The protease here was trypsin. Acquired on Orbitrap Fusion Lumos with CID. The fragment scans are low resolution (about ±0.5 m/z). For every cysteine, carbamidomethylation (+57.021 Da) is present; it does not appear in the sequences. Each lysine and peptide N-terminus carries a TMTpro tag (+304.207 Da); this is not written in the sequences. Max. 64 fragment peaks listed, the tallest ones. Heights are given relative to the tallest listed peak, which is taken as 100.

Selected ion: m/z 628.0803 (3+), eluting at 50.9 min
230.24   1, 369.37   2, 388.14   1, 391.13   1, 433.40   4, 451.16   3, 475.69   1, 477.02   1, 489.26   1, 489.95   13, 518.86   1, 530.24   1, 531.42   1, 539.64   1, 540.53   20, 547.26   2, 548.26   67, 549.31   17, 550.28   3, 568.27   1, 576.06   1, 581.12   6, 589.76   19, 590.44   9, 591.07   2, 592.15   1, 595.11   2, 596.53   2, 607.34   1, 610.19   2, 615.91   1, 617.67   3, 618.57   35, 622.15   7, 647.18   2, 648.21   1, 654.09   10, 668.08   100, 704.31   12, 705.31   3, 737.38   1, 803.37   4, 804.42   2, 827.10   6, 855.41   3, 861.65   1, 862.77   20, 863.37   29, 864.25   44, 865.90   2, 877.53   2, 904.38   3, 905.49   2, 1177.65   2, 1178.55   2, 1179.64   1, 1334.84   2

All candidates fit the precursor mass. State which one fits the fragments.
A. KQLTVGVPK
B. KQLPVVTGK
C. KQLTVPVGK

A - KQLTVGVPK.

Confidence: very strong
Interpreted peaks: 451.16 y_1, 548.26 y_2, 647.18 y_3, 704.31 y_4, 803.37 y_5, 904.38 y_6, 737.38 b_1, 369.37 b_1^2, 433.40 b_2^2, 489.95 b_3^2, 540.53 b_4^2, 589.76 b_5^2, 618.57 b_6^2, 1334.84 b_7, 668.08 b_7^2, 622.15 parent-H2O^3, 549.31 y_2 13C, 705.31 y_4 13C, 804.42 y_5 13C